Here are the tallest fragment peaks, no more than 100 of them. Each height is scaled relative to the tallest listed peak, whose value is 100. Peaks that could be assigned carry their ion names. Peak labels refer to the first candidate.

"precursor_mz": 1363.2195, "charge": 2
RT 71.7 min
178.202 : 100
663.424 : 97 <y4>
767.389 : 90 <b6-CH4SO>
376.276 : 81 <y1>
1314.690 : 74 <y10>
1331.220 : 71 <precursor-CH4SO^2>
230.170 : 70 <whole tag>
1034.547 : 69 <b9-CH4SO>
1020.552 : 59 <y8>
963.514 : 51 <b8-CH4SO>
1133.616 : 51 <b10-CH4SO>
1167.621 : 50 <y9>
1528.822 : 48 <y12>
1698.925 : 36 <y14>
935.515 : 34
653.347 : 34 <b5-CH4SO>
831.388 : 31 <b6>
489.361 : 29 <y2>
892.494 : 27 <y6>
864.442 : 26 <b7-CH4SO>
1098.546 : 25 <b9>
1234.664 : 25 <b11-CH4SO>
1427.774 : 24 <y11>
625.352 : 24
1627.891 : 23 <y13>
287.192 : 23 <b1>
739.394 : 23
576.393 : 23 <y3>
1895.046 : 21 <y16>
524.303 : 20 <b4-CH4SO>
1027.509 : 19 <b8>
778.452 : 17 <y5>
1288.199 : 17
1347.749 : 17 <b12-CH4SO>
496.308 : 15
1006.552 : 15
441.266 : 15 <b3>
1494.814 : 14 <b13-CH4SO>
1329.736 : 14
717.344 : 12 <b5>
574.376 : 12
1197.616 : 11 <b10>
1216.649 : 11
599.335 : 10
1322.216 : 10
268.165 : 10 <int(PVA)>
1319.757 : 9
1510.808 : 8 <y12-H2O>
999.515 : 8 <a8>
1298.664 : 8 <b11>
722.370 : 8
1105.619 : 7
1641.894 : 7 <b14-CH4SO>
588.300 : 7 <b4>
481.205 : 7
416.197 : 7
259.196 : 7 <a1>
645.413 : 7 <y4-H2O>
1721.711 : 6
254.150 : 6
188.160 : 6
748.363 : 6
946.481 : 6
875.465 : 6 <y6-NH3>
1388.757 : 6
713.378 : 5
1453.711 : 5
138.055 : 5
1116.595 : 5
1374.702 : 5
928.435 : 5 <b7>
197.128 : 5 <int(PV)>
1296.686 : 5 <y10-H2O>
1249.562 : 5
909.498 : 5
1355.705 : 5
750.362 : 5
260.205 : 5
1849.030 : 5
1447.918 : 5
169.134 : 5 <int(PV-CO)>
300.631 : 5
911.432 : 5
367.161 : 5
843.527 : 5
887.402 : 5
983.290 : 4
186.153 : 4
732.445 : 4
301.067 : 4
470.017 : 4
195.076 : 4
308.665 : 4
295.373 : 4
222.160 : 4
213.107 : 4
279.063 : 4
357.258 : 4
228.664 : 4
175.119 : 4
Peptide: (+229.16)-GPGM(+15.99)ENPVAVTIFFGANDSSLK(+229.16) (almost certain)
Modified residues: a TMT 6/10/11-plex tag on the N-terminus, oxidation on M4 and a TMT 6/10/11-plex tag on K22
Formula: C116[13C]8H195N27[15N]2O37S
Monoisotopic mass: 2724.4198 Da
Matched intensity: 73%
Bond coverage: 19 of 21
Species: Mus musculus
Precursor neutral mass: 2724.424 Da

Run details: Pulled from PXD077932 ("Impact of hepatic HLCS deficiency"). Species sampled: Mus musculus. Sample conditions: run type: fraction series; material: liver; genotype: Hlcs floxed; time: 24 h fasted; tmt mix: eGFP-injected control and iCre-injected Hlcs liver knockout; fraction: 10. The peptides come from proteins digested with trypsin. Instrument = Orbitrap Fusion Lumos; fragmentation = HCD.